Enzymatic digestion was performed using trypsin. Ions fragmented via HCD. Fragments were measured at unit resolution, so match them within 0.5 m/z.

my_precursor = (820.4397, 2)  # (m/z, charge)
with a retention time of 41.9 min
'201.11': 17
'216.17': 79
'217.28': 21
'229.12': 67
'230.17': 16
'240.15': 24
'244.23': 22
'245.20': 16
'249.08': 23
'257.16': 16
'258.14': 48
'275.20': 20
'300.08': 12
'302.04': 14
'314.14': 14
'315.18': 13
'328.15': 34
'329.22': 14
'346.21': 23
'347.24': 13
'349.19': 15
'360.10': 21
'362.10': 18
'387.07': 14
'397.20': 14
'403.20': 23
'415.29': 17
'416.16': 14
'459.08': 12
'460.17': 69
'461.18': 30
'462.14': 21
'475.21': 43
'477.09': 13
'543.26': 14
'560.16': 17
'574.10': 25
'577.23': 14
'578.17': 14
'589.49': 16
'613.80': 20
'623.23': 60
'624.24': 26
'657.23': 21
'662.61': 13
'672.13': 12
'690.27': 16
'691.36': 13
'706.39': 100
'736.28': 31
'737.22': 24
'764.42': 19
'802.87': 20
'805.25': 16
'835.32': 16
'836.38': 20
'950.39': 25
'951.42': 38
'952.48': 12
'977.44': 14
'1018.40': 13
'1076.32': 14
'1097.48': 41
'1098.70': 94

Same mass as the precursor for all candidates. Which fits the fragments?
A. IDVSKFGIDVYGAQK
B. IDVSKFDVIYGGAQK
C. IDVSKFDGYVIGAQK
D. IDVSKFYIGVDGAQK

It is B, IDVSKFDVIYGGAQK. Matching the b and y ions to the spectrum gives 13 for A, 18 for B, 15 for C and 13 for D.

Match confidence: 99%
Marked peaks: 201.11: a2 | 229.12: b2 | 257.16: y2-H2O | 275.20: y2 | 300.08: a3 | 328.15: b3 | 346.21: y3 | 387.07: a4 | 397.20: b4-H2O | 403.20: y4 | 415.29: b4 | 460.17: y5 | 543.26: b5 | 623.23: y6 | 624.24: y6+i | 690.27: b6 | 706.39: y13²⁺ | 736.28: y7 | 805.25: b7 | 835.32: y8 | 950.39: y9 | 1097.48: y10